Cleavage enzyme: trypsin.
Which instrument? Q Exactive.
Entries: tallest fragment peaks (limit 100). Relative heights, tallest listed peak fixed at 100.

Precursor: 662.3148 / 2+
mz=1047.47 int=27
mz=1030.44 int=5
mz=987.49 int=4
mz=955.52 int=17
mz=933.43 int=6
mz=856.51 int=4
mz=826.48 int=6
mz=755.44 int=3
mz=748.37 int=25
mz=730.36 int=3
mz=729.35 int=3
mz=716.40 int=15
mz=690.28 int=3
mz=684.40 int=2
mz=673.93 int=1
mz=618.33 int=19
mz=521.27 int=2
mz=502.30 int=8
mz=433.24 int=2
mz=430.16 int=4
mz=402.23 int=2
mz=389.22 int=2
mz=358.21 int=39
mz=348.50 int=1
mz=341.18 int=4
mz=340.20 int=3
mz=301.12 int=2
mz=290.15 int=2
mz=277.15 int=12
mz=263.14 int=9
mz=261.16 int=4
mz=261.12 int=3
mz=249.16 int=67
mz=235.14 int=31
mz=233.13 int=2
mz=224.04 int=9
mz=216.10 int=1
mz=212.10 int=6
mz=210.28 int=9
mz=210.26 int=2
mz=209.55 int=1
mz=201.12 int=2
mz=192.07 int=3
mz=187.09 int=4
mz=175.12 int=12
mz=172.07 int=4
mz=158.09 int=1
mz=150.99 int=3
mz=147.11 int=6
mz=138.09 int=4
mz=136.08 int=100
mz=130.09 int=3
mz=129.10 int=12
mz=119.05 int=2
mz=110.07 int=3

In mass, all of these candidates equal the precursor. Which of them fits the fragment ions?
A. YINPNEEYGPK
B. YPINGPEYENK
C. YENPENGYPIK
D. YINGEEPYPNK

(D)

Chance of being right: 0.99
Peaks accounted for: 147.11 = y1; 261.16 = y2; 358.21 = y3; 521.27 = y4; 618.33 = y5; 933.43 = y8; 1047.47 = y9; 277.15 = b2; 129.10 = y1-H2O; 130.09 = y1-NH3; 340.20 = y3-H2O; 341.18 = y3-NH3; 729.35 = y6-H2O; 1030.44 = y9-NH3; 249.16 = a2; 172.07 = NG internal; 212.10 = PN internal; 233.13 = PY-CO internal; 261.12 = PY internal; 301.12 = NGE internal; 430.16 = NGEE internal; 136.08 = imm(Y)